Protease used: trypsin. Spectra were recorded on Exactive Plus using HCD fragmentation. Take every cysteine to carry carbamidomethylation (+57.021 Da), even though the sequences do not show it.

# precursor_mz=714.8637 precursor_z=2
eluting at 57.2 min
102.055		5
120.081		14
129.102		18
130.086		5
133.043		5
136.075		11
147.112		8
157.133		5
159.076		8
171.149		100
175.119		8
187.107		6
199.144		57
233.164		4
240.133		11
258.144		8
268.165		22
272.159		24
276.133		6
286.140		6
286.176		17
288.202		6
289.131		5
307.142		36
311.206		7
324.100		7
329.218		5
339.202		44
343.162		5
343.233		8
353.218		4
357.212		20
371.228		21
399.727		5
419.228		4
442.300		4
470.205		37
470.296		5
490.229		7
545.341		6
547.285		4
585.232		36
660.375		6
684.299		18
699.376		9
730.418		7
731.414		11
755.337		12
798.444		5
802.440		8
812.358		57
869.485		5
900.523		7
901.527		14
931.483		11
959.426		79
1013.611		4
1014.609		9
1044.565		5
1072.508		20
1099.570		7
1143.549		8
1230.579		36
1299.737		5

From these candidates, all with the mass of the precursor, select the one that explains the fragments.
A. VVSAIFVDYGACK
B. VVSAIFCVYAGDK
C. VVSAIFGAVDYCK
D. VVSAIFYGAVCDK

Option: C; peptide: VVSAIFGAVDYCK. Match counts for b and y ions: 11 for A, 10 for B, 15 for C and 10 for D.

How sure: 99%
Ion assignments: 147.112 [y1], 307.142 [y2], 470.205 [y3], 585.232 [y4], 684.299 [y5], 755.337 [y6], 812.358 [y7], 959.426 [y8], 1072.508 [y9], 1143.549 [y10], 1230.579 [y11], 199.144 [b2], 286.176 [b3], 357.212 [b4], 470.296 [b5], 129.102 [y1-H2O], 130.086 [y1-NH3], 289.131 [y2-H2O], 268.165 [b3-H2O], 339.202 [b4-H2O], 171.149 [a2], 329.218 [a4], 442.300 [a5], 159.076 [internal SA], 187.107 [internal VS], 240.133 [internal VSA-H2O], 258.144 [internal VSA], 272.159 [internal SAI], 276.133 [internal FGA], 286.140 [internal AVD], 324.100 [internal YC], 343.162 [internal GAVD], 371.228 [internal VSAI], 419.228 [internal SAIF], 120.081 [imm(F)], 133.043 [imm(C(cam))], 136.075 [imm(Y)]
Probably co-isolated: GRPTSSLVATEIEAADKELR, 3+, precursor 715.05. Ions: 175.119 [y1], 288.202 [y2], 545.341 [y4], 699.376 [b7], 798.444 [b8], 802.440 [y7], 869.485 [b9], 931.483 [y8], 1044.565 [y9], 1099.570 [b11]